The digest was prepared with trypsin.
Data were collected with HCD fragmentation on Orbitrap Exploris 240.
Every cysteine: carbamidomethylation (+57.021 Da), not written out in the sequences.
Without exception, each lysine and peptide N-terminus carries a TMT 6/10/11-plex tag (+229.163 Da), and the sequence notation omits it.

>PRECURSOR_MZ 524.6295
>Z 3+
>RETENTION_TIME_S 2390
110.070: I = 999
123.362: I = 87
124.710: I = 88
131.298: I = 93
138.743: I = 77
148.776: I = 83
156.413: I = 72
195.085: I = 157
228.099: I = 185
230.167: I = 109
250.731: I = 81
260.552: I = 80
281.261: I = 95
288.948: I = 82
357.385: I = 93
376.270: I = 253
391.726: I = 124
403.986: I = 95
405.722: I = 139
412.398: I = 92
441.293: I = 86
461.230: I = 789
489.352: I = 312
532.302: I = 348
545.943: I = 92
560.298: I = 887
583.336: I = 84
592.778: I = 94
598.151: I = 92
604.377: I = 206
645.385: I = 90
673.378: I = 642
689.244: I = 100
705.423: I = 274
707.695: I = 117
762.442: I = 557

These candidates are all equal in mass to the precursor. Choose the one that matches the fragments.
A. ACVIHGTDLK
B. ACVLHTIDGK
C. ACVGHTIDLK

Option A. In terms of matched b and y ions, the counts are 9 for A, 6 for B and 5 for C.

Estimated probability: 0.99
Matched peaks:
110.07 → immonium H
195.09 → int. HG
230.17 → intact tag
376.27 → y1
405.72 → b5^2+
461.23 → b2
489.35 → y2
532.30 → a3
560.30 → b3
604.38 → y3
645.39 → a4
673.38 → b4
705.42 → y4
762.44 → y5